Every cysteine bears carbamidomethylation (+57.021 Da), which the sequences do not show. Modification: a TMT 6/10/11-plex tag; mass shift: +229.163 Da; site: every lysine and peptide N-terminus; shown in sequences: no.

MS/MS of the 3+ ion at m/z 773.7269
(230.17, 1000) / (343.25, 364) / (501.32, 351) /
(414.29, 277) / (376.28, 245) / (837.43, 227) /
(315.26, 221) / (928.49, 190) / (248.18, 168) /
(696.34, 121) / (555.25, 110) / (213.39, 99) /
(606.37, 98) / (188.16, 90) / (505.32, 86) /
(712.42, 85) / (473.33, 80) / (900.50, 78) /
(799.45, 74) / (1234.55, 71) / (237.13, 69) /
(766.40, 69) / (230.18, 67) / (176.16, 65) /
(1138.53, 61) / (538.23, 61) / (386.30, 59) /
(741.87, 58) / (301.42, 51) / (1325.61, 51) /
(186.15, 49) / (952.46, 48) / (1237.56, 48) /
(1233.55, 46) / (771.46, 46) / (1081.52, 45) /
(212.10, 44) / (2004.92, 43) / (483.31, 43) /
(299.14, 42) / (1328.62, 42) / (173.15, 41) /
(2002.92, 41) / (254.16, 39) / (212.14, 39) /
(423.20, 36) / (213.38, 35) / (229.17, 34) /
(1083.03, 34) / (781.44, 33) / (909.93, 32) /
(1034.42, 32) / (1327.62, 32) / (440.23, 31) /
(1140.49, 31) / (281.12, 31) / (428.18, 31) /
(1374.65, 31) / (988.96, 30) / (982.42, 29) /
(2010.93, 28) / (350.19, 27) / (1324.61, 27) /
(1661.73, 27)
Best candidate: LASPNSEPRGEDACTEK
P(correct): 99%
Elemental formula: C90[13C]8H161N25[15N]2O35S | Mass error: +0.5 ppm | Source protein: Regulator of G-protein signaling 20 (Rgs20, E9Q720) | Location: 135-151 | Order not fixed by the main ion series: P4-N5, P8-R9, G10-E11
Explained peaks: 212.10 (int(PN)); 230.17 (cleaved tag); 254.16 (int(PR)); 281.12 (int(SPN-H2O)); 299.14 (int(SPN)); 315.26 (a1); 343.25 (b1); 376.28 (y1); 386.30 (a2); 414.29 (b2); 428.18 (int(PNSE)); 440.23 (int(EPRG)); 473.33 (a3); 483.31 (b3-H2O); 501.32 (b3); 505.32 (y2); 555.25 (int(PRGED)); 606.37 (y3); 696.34 (y10^2); 712.42 (b5); 741.87 (b12^2); 766.40 (y4); 771.46 (a6); 781.44 (b6-H2O); 799.45 (b6); 837.43 (y5); 900.50 (a7); 909.93 (y14^2); 928.49 (b7); 952.46 (y6); 988.96 (y16^2); 1138.53 (y8); 1374.65 (y10-NH3)

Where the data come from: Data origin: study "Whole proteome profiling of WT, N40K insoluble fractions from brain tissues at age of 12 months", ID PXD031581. Derived from Mus musculus. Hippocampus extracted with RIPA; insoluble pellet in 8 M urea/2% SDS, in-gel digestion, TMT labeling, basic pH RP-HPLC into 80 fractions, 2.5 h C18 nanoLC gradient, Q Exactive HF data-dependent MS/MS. Sample details: run type: fraction series; material: hippocampus; time: 12 months of age; extract: RIPA-insoluble fraction (8 M urea, 2% SDS); tmt mix: wild type and N40K transgenic; fraction: 34. The sample was digested using trypsin. The spectra come from Q Exactive HF, and fragmentation was by HCD.